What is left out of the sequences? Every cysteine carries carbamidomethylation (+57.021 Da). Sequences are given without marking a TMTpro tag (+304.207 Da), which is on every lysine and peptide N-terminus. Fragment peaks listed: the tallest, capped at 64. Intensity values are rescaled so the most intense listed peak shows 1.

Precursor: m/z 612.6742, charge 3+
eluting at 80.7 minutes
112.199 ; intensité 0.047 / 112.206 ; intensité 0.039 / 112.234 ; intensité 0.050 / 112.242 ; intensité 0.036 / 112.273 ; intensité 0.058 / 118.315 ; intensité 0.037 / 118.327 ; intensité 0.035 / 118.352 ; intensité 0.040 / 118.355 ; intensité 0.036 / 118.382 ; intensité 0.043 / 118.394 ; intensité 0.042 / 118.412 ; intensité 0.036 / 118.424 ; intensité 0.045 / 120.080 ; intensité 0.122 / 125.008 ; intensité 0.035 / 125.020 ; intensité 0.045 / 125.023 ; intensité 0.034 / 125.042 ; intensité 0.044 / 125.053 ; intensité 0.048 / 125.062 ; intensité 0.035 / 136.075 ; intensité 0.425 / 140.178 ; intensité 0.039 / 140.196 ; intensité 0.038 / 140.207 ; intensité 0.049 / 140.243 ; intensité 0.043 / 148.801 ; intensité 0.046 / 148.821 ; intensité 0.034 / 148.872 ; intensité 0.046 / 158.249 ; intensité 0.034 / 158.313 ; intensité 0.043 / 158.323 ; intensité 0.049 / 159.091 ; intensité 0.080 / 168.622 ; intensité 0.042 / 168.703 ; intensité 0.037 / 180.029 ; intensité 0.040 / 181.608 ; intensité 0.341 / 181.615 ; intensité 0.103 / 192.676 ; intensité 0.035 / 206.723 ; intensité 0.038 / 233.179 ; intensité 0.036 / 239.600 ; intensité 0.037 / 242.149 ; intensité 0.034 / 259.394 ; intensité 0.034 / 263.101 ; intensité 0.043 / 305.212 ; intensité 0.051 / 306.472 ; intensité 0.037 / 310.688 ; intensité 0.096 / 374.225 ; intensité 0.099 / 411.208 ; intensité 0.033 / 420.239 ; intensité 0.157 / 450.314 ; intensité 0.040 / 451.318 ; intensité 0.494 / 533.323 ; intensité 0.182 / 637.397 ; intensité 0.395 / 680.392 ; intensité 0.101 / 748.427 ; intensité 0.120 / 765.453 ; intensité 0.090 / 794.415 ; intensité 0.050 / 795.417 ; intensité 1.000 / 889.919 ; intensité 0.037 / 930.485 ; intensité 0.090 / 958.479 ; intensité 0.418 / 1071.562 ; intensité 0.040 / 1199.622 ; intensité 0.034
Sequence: DIFDYIQWK, 99%
Elemental formula: C76[13C]14H132N14[15N]4O22
Precursor mass error: -5.8 ppm
Share of listed intensity explained: 64%
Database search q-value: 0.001
Protein: DNA polymerase beta (POLB, P06746)
Location: 318-326
Protein's organism: Homo sapiens
Neutral mass: 1835.001 Da
Residues whose order the peaks leave open: none
Assigned peaks: 120.080 Imm-F, 136.075 Imm-Y, 159.091 Imm-W, 242.149 IQ internal, 263.101 FD internal, 305.212 intact tag, 310.688 y2-17(2+), 420.239 b1, 451.318 y1, 533.323 b2, 637.397 y2, 680.392 b3, 748.427 y3-17, 765.453 y3, 795.417 b4, 930.485 a5, 958.479 b5, 1071.562 b6, 1199.622 b7

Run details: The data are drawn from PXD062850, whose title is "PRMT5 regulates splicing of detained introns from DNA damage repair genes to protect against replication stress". The biological material was derived from Homo sapiens. Conditions of this sample: material: Merkel cell carcinoma cells. The protein sample was treated with trypsin for digestion. Tandem mass spectra were obtained on Orbitrap Eclipse by means of HCD fragmentation.